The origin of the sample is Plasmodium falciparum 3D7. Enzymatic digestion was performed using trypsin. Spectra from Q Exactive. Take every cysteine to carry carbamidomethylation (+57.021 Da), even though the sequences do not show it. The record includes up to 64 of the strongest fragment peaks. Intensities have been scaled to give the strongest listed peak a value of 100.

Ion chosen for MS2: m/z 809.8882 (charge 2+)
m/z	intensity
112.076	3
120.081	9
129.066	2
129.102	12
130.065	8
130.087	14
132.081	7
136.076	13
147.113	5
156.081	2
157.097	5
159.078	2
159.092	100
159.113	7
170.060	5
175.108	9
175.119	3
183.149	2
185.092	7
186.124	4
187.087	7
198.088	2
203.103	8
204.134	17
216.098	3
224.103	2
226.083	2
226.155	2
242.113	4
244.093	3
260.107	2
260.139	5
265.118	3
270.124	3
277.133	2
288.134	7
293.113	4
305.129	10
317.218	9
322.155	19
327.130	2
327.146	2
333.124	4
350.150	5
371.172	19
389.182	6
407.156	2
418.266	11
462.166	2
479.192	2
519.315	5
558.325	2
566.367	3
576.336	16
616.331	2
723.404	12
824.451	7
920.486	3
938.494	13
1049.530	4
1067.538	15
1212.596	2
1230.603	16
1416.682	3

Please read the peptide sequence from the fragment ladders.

The precursor at m/z 809.8882 with charge 2+ has a neutral mass of 1617.762 Da.

With water plus a proton (19.018) as the starting point, the y ladder from the C-terminus reads:
y1 147.113: +128.095 = K
y2 204.134: +57.021 = G
y3 317.218: +113.084 = L/I
y4 418.266: +101.048 = T
y5 519.315: +101.049 = T
y6 576.336: +57.021 = G
y7 723.404: +147.068 = F
y8 824.451: +101.047 = T
y9 938.494: +114.043 = N
y10 1067.538: +129.044 = E
y11 1230.603: +163.065 = Y
y12 1416.682: +186.079 = W
From the end of the y ladder to the whole peptide (MH+): 202.09 = tentatively A + M, or T + T, order unknown

With a proton (1.007) as the starting point, the b ladder from the N-terminus reads:
b2 203.103: +202.096 = tentatively A + M, or T + T, order unknown
b3 389.182: +186.079 = W

The steps fix {202.096}WYENTFGTTLGK, where a mass stands for residues that they leave open. L stands for leucine or isoleucine, which have the same mass.

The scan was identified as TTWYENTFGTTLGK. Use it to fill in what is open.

TT weighs 202.095, for the gap of 202.096.
Whole peptide: calculated 1617.767 Da, measured 1617.762.

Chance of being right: 99%
Peak annotations: immonium F at 120.081, y1-H2O at 129.102, y1-NH3 at 130.087, immonium Y at 136.076, y1 at 147.113, internal GT at 159.078, immonium W at 159.092, a2 at 175.108, b2-H2O at 185.092, y2-H2O at 186.124, internal NT-H2O at 198.088, b2 at 203.103, y2 at 204.134, internal NT at 216.098, internal EN-H2O at 226.083, internal EN at 244.093, internal TW-CO at 260.139, internal YE-CO at 265.118, internal TW-H2O at 270.124, internal TW at 288.134, internal YE at 293.113, y3 at 317.218, internal WY-CO at 322.155, internal WY at 350.150, b3-H2O at 371.172, b3 at 389.182, internal YEN at 407.156, y4 at 418.266, internal WYE at 479.192, y5 at 519.315, y6-H2O at 558.325, y6 at 576.336, y7 at 723.404, y8 at 824.451, y9-H2O at 920.486, y9 at 938.494, y10-H2O at 1049.530, y10 at 1067.538, y11-H2O at 1212.596, y11 at 1230.603, y12 at 1416.682